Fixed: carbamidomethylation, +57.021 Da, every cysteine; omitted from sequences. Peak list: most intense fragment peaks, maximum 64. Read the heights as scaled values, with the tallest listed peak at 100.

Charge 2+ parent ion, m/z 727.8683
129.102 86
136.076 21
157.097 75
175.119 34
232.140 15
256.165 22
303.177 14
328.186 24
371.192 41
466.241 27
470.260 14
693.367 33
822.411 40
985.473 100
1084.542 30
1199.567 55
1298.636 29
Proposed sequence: (+43.01)-IVDVYENLYAGR
Confidence: 0.99
Modifications: carbamylation on the N-terminus
Calculated mass: 1453.7201 Da
Matched intensity: 96%
Backbone bonds with an ion: 10 of 11
From protein: MAP kinase-activated protein kinase 2 (MAPKAPK2, P49137)
Annotation:
129.102 → a(1)
136.076 → Imm-Y
157.097 → b(1)
175.119 → y(1)
232.140 → y(2)
256.165 → b(2)
303.177 → y(3)
371.192 → b(3)
466.241 → y(4)
470.260 → b(4)
693.367 → y(6)
822.411 → y(7)
985.473 → y(8)
1084.542 → y(9)
1199.567 → y(10)
1298.636 → y(11)

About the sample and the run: Sample source (organism): Homo sapiens. Sample details: clinical group: histologically normal; time: adult; material: CD4+ T cells; extract: basic reversed-phase peptide fractionation; method: basic reversed-phase fractionation, LTQ Orbitrap Elite; fraction: 21. The protease here was trypsin. Precursor fragmentation: HCD.